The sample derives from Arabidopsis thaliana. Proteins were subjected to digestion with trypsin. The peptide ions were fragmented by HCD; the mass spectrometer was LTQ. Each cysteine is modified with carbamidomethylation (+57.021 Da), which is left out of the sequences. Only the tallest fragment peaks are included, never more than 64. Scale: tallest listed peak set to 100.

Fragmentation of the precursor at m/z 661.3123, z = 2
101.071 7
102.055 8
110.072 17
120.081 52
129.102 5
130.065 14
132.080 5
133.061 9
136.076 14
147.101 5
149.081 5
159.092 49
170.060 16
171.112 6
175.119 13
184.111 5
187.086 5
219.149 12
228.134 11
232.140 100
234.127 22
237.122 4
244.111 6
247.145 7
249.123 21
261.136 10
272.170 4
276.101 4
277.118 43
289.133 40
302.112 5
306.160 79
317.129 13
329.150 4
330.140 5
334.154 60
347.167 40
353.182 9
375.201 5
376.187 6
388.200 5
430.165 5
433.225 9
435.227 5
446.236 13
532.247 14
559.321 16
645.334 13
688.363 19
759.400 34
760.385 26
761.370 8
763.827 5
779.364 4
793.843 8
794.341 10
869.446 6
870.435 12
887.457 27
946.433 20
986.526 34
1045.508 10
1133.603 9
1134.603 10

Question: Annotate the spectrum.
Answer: 175.119 [y1]; 532.247 [y5]; 645.334 [y6]; 946.433 [y8]; 1045.508 [y9]; 277.118 [b2]; 376.187 [b3]; 249.123 [a2]; 228.134 [LGG internal]; 101.071 [Imm-Q]; 102.055 [Imm-E]; 120.081 [Imm-F]; 159.092 [Imm-W]

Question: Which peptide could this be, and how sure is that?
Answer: FEVWDLGGQDR, 98%